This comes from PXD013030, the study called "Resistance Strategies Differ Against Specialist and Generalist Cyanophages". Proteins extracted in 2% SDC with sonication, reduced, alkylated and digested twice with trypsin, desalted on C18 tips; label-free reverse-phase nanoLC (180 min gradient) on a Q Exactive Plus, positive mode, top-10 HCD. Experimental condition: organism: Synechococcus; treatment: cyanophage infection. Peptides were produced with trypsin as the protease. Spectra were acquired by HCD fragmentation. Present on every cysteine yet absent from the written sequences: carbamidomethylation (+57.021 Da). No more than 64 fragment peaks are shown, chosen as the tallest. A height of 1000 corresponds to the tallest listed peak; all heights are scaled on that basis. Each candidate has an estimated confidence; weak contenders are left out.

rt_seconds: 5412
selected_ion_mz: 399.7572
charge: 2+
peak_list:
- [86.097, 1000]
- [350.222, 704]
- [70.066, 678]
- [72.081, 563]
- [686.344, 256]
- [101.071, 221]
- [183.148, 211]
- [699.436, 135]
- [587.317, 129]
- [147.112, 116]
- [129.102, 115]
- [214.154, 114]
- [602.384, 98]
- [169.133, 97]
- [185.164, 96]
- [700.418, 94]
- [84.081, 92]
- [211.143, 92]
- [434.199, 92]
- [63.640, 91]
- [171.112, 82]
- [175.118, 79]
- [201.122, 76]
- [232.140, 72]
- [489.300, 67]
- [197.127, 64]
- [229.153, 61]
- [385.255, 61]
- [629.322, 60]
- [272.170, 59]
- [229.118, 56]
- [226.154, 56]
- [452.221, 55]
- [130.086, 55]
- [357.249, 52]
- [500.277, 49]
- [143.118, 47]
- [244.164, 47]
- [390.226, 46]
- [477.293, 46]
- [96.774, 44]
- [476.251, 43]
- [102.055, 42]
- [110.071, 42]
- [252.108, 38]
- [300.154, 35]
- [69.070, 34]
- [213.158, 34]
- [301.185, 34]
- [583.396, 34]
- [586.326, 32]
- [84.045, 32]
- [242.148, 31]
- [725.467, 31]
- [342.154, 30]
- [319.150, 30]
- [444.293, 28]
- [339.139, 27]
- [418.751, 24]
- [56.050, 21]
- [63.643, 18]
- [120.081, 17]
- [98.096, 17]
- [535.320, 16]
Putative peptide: VPLQTLK (confidence 0.90)
Modifications: none
Matched intensity: 65%
Bonds covered: 4 of 6
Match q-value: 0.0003
Observed mass: 797.500 Da
Order not fixed by the main ion series: Q4-L6
Fragment ions:
- 86.097: Imm-L/I
- 350.222: y6 2+
- 70.066: Imm-P
- 72.081: Imm-V
- 101.071: Imm-Q
- 183.148: internal-PL-CO
- 699.436: y6
- 147.112: y1
- 129.102: y1-H2O
- 214.154: internal-LQ-CO
- 602.384: y5
- 169.133: a2
- 84.081: Imm-K-NH3
- 211.143: internal-PL
- 489.300: y4
- 197.127: b2
- 130.086: y1-NH3
- 84.045: Imm-Q-NH3
- 242.148: internal-LQ
Probable second peptide in the scan: IGEDLPR, 2+, precursor 400.22. Ions: b2 171.112, y1 175.118, y2 272.170, b3 300.154, y3 385.255, y4 500.277, y5 629.322, y6 686.344